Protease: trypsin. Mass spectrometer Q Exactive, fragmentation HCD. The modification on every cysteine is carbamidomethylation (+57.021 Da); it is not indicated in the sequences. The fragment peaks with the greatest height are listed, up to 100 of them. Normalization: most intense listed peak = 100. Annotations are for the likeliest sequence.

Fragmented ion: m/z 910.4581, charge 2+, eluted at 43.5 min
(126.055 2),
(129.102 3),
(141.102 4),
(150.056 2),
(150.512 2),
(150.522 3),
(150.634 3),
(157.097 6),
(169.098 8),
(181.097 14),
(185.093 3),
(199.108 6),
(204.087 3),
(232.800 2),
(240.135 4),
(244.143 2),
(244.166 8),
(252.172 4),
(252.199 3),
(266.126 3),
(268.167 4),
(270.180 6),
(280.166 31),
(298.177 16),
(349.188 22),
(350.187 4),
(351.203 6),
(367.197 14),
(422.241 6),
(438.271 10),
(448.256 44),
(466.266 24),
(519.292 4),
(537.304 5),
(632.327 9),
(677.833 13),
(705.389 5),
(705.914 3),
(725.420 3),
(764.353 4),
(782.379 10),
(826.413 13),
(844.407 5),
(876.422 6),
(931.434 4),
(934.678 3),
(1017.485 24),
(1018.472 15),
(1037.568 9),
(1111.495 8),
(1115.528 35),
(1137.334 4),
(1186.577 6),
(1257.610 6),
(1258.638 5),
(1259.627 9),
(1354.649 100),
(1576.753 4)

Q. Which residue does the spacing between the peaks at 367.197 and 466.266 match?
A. The two peaks differ by 99.069; this matches valine (V), residue mass 99.068.

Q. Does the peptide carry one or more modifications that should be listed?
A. None to report.

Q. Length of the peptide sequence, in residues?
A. 19 amino acid residues.

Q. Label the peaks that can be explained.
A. [(244.166, "y2 +PK"), (632.327, "y6"), (844.407, "y8 +PD"), (931.434, "y9 +S"), (1018.472, "y10 +S"), (1115.528, "y11 +P"), (1186.577, "y12 +A"), (1257.610, "y13 +A"), (1354.649, "y14 +P"), (677.833, "y14++"), (826.413, "y17++ +PTV"), (169.098, "b2 +PA"), (367.197, "b4 +PT"), (466.266, "b5 +V"), (705.389, "b8 +PAA"), (1259.627, "b14"), (1576.753, "b17 +TSE"), (129.102, "y1-H2O"), (349.188, "b4-H2O"), (448.256, "b5-H2O"), (141.102, "a2"), (438.271, "a5"), (157.097, "int PS-CO"), (181.097, "int PT-H2O"), (185.093, "int PS"), (199.108, "int PT"), (240.135, "int PAA"), (268.167, "int VPA"), (280.166, "int PTV-H2O"), (298.177, "int PTV"), (537.304, "int PTVPAA")]

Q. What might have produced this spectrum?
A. PAPTVPAAPSSPDATSEPK [99%]

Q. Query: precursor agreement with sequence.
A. We calculate m/z 910.4573, so the error is +0.9 ppm.

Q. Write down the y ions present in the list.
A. y2, y6, y8, y9, y10, y11, y12, y13, y14 and y17.